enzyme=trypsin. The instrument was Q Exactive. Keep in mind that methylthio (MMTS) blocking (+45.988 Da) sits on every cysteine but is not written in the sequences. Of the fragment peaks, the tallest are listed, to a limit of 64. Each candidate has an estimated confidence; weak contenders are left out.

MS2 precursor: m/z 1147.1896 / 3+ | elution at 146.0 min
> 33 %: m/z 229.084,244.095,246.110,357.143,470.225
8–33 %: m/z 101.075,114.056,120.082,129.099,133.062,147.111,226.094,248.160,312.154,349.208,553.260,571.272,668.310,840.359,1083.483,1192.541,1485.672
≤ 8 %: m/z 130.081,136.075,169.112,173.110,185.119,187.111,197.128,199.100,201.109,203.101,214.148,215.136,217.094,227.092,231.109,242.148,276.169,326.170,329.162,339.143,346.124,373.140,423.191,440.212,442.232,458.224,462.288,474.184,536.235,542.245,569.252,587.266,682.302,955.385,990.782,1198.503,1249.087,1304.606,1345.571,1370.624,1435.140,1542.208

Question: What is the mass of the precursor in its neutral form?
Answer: Result 3438.547 Da; calc: (m/z − 1.00728) × 3.

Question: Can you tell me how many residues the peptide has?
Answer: Residues: 30.

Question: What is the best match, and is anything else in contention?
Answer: (ac)-ADQLTEDQISEFKEAFSLFDKDGDGCITTK - 99%

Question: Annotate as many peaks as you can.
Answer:
  114.06 b1
  120.08 imm F
  147.11 y1
  203.10 int. TT
  229.08 b2
  242.15 int. QL
  244.10 int. DQ
  248.16 y2
  276.17 int. FK
  346.12 int. TED
  349.21 y3
  357.14 b3
  442.23 a4
  458.22 int. DQLT
  462.29 y4
  470.23 b4
  474.18 int. TEDQ
  542.25 y10++
  553.26 b5-H2O
  571.27 b5
  668.31 y6
  682.30 b6-H2O
  840.36 y8
  955.39 y9
  1083.48 y10
  1192.54 y21++
  1198.50 y11
  1249.09 y22++
  1304.61 y23-NH3++
  1345.57 y12
  1370.62 y24++
  1435.14 y25++
  1485.67 y26++
  1542.21 y27++

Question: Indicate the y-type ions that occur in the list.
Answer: y1, y2, y3, y4, y6, y8, y9, y10, y11, y12, y21, y22, y24, y25, y26 and y27.

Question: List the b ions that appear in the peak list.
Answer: b1, b2, b3, b4 and b5.

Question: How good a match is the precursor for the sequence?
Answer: The calculated m/z equals 1147.1900; accordingly, the error equals -0.4 ppm.